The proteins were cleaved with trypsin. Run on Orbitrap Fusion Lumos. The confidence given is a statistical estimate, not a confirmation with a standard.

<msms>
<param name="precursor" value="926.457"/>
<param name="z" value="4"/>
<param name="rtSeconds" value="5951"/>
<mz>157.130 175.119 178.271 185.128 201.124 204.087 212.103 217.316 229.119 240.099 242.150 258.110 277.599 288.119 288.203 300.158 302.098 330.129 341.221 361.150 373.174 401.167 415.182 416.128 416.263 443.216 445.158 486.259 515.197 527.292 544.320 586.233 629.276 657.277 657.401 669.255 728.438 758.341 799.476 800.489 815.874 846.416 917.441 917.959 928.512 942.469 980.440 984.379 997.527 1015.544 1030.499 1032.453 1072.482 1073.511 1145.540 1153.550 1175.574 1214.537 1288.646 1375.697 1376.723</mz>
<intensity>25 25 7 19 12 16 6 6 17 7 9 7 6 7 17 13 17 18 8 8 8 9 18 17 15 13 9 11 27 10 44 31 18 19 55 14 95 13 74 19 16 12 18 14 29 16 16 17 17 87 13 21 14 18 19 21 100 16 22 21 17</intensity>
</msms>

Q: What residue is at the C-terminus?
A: Arginine, R.

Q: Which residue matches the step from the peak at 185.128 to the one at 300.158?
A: The gap amounts to 115.030; the matching residue is aspartate (D) at residue mass 115.027.

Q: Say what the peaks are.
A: 175.119 = y1, 185.128 = b2, 201.124 = internal SL, 229.119 = internal DL, 240.099 = internal EQ-H2O, 242.150 = internal QI, 258.110 = internal EQ, 288.119 = internal AES, 288.203 = y2, 300.158 = b3, 302.098 = internal ADD, 330.129 = internal DDV, 361.150 = internal SLC(cam), 401.167 = internal ADDV, 415.182 = b4, 416.263 = y3, 443.216 = internal DVDL, 445.158 = internal DDVD, 527.292 = y4-NH3, 544.320 = y4, 629.276 = b6, 657.401 = y5, 728.438 = y6, 799.476 = y7, 928.512 = y8, 942.469 = y18-H2O++, 997.527 = y9-H2O, 1015.544 = y9, 1072.482 = b21++, 1175.574 = y10, 1288.646 = y11, 1375.697 = y12

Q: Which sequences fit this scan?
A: LADDVDLEQIAAESHGHVGADLASLC(cam)SEAALQQIR
Reliability: confident

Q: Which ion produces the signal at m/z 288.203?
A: m/z 288.203 = y2; the last 2 residues (IR), charge 1+.